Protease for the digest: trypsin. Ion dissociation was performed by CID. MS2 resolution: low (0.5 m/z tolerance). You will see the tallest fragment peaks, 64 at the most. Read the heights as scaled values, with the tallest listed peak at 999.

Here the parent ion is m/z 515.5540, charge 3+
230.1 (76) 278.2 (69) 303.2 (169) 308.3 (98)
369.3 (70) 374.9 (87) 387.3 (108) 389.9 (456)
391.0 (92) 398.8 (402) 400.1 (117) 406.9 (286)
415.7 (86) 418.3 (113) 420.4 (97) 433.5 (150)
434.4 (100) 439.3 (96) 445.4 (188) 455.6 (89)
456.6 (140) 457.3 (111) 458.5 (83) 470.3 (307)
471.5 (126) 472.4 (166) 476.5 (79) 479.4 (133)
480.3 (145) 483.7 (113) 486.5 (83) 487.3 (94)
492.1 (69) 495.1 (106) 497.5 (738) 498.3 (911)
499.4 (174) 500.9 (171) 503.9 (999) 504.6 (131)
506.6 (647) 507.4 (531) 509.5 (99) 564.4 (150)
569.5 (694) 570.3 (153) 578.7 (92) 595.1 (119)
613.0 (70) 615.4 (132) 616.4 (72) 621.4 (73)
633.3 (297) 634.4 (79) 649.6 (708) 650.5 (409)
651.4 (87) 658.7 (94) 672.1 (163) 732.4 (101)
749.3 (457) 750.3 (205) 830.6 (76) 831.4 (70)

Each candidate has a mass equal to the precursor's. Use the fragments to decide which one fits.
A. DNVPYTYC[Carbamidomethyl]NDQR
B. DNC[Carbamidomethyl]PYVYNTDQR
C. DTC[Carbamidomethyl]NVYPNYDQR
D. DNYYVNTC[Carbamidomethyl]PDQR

B, peptide DNC[Carbamidomethyl]PYVYNTDQR. The b and y ions that match come to 4 for A, 11 for B, 2 for C and 6 for D.

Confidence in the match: firm, 99%
Fragment ions:
m/z 230.1: b2+
m/z 303.2: y2+
m/z 398.8: y6++
m/z 418.3: y3+
m/z 564.4: b9++
m/z 613.0: b10-H2O++
m/z 633.3: y5+
m/z 634.4: y5+ 13C
m/z 658.7: y10++
m/z 749.3: b6+
m/z 750.3: b6+ 13C